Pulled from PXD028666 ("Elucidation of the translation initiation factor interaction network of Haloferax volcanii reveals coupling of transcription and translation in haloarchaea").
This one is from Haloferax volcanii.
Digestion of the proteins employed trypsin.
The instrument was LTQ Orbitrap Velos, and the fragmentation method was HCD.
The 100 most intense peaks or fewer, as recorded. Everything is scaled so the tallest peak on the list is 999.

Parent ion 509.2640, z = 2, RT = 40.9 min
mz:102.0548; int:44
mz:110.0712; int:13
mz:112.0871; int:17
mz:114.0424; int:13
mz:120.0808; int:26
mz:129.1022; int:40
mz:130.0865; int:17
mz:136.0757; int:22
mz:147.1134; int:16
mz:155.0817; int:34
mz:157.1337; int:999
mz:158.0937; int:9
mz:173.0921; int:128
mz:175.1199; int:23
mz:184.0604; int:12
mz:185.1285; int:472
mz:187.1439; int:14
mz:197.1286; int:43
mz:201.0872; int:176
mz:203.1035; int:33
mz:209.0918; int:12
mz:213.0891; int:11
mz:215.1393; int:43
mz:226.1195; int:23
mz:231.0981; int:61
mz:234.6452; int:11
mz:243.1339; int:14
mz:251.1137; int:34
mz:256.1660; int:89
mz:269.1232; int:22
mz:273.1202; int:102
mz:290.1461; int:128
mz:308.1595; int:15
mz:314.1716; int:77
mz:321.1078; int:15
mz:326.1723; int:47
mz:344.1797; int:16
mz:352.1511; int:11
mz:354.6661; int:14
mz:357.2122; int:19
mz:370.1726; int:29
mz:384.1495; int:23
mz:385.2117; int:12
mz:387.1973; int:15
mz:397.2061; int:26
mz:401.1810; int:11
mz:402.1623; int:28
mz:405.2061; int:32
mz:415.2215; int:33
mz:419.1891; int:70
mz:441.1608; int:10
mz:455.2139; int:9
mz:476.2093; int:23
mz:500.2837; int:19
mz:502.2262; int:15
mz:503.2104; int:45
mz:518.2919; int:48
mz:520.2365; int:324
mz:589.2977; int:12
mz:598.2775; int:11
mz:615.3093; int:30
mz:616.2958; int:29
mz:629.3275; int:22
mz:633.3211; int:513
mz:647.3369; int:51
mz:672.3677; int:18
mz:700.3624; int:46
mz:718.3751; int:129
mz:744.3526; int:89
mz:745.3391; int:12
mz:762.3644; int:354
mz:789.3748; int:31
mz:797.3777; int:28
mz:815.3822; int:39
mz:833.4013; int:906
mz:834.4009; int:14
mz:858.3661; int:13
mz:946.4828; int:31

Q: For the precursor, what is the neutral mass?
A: Computed: 1016.513 Da. Method: (m/z − 1.00728) × 2.

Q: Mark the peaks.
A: 290.1461 [y2 +RD] | 419.1891 [y3 +E] | 520.2365 [y4 +T] | 633.3211 [y5 +L] | 762.3644 [y6 +E] | 833.4013 [y7 +A] | 946.4828 [y8 +L] | 185.1285 [b2 +AL] | 256.1660 [b3 +A] | 385.2117 [b4 +E] | 273.1202 [y2-NH3] | 401.1810 [y3-H2O] | 402.1623 [y3-NH3] | 502.2262 [y4-H2O] | 503.2104 [y4-NH3] | 615.3093 [y5-H2O] | 616.2958 [y5-NH3] | 308.1595 [y5-H2O^2+] | 744.3526 [y6-H2O] | 745.3391 [y6-NH3] | 157.1337 [a2] | 357.2122 [a4] | 173.0921 [internal-AE-CO] | 187.1439 [internal-LT-CO] | 197.1286 [internal-LT-H2O] | 201.0872 [internal-AE] | 203.1035 [internal-TE-CO] | 213.0891 [internal-TE-H2O] | 215.1393 [internal-LT] | 231.0981 [internal-TE] | 243.1339 [internal-EL] | 314.1716 [internal-LAE] | 326.1723 [internal-ELT-H2O] | 344.1797 [internal-ELT] | 387.1973 [internal-TER] | 415.2215 [internal-AELT] | 500.2837 [internal-LTER] | 102.0548 [Imm-E] | 112.0871 [Imm-R-NH3] | 834.4009 [y7 M+1]

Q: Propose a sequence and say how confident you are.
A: ALAELTERD
Chance of being right: 0.99

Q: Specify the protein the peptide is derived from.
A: Translation initiation factor eIF-2B (FQA18_04565, A0A6C0UW22), residues 27 to 35; number of other genes with the same peptide: 1.